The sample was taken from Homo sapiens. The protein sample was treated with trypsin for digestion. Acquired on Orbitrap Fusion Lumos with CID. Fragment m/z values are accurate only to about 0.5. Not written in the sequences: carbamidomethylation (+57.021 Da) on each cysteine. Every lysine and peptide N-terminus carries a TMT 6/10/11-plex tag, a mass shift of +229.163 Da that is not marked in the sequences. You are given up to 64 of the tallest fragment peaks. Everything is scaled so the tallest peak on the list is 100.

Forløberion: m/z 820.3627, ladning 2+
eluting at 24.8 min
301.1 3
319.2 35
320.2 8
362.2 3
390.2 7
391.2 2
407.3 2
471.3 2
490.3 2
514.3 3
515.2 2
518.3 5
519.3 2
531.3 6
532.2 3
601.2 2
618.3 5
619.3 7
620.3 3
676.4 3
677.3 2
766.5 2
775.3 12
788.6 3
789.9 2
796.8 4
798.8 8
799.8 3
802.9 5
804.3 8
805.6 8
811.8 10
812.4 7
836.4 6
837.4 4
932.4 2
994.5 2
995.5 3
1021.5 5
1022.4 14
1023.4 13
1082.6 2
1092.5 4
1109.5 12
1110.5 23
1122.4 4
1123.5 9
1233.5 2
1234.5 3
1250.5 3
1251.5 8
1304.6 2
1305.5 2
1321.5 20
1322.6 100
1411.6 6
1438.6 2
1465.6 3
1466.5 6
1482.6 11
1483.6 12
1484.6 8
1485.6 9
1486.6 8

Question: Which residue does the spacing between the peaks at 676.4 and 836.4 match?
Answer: Between the peaks lies a gap of 160.0, matching cysteine (C) with carbamidomethylation, for which the residue mass is 160.0.

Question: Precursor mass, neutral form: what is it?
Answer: Neutral mass: 1638.711 Da; formula: (m/z − 1.00728) × 2.

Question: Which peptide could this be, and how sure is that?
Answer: CQTGCWSPDGSR
Match confidence: 0.99
Lower-ranked matches: none

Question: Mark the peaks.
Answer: 319.2 = y3, 531.3 = y5, 618.3 = y6, 804.3 = y7, 1021.5 = y9, 1122.4 = y10, 1250.5 = y11, 390.2 = b1, 518.3 = b2, 619.3 = b3, 676.4 = b4, 836.4 = b5, 1022.4 = b6, 1109.5 = b7, 1321.5 = b9, 1465.6 = b11, 301.1 = y3-H2O, 514.3 = y5-NH3, 1233.5 = y11-NH3, 1092.5 = b7-NH3, 1304.6 = b9-NH3, 362.2 = a1, 490.3 = a2, 391.2 = b1 iso1, 532.2 = y5 iso1, 620.3 = b3 iso1, 677.3 = b4 iso1, 1305.5 = b9-NH3 iso1

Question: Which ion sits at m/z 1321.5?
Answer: Identity of m/z 1321.5: b9 - the first 9 residues (CQTGCWSPD), charge 1+.

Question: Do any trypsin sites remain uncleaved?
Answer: Count: 0.

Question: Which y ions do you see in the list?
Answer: y3, y5, y6, y7, y9, y10 and y11.

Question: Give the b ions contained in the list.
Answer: b1, b2, b3, b4, b5, b6, b7, b9 and b11.